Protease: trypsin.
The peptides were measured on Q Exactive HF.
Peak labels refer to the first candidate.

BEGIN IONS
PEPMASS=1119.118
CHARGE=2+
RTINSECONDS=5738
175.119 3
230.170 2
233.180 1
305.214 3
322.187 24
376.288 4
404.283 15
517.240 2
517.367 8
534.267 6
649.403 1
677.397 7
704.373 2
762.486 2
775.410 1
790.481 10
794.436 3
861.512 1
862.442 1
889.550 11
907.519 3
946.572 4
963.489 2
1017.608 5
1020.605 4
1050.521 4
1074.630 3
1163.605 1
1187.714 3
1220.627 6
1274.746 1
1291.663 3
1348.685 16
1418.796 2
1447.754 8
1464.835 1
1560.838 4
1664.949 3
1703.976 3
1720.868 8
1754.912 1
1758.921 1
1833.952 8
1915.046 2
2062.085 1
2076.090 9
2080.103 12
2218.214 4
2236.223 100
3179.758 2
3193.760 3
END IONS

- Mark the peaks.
  y1 at 175.119; tag ion at 305.214; y2 at 322.187; a1 at 376.288; b1 at 404.283; y4-NH3 at 517.240; b2 at 517.367; y4 at 534.267; a3 at 649.403; b3 at 677.397; y6 at 704.373; a4 at 762.486; y7 at 775.410; b4 at 790.481; y8 at 862.442; b5 at 889.550; b6 at 946.572; y9 at 963.489; b7 at 1017.608; y10 at 1050.521; b8 at 1074.630; y11 at 1163.605; b9 at 1187.714; y12 at 1220.627; b10 at 1274.746; y13 at 1291.663; y14 at 1348.685; y15 at 1447.754; y16 at 1560.838; b15 at 1703.976; y17 at 1720.868; y18 at 1833.952

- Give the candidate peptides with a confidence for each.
  [+304.2071]-VIC[+57.0215]LVGAGISTSAGIPDFR
Chance of being right: 0.99

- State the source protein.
  NAD-dependent protein deacetylase sirtuin-2 (Sirt2, Q5RJQ4), residues 42 to 60.

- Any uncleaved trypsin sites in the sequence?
  The peptide contains none.